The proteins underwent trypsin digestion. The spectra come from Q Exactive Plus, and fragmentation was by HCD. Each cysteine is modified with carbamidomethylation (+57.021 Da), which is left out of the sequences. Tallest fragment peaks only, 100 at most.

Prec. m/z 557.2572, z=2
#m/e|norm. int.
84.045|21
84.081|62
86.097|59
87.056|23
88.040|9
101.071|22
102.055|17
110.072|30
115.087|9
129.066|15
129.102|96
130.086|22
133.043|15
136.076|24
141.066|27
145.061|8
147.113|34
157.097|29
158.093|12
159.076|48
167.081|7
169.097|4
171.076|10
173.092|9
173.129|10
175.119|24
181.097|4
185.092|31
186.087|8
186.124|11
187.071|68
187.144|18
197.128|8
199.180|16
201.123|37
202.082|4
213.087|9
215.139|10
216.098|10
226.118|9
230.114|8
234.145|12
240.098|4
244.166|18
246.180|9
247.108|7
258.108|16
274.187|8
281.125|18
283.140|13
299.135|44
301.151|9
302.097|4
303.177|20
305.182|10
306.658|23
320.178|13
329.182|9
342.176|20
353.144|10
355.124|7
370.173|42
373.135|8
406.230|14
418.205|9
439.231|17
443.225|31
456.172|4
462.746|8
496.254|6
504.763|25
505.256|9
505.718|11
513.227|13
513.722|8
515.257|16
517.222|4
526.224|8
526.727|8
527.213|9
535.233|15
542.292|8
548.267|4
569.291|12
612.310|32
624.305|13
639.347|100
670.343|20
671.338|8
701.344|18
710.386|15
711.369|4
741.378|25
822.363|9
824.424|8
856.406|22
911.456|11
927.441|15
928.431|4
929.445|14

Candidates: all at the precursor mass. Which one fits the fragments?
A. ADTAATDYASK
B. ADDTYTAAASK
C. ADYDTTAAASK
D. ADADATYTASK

D (ADADATYTASK). Matched b and y ions stand at 5 for A, 7 for B, 5 for C and 12 for D.

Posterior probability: 99%
Fragment assignments: 84.081 [imm(K-NH3)], 88.040 [imm(D)], 129.102 [y1-H2O], 130.086 [y1-NH3], 136.076 [imm(Y)], 147.113 [y1], 159.076 [a2], 187.071 [b2], 230.114 [a3], 234.145 [y2], 240.098 [b3-H2O], 258.108 [b3], 302.097 [int. DAD], 305.182 [y3], 355.124 [b4-H2O], 373.135 [b4], 406.230 [y4], 513.227 [y10-NH3(2+)], 527.213 [b6-H2O], 569.291 [y5], 670.343 [y6], 741.378 [y7], 856.406 [y8], 927.441 [y9]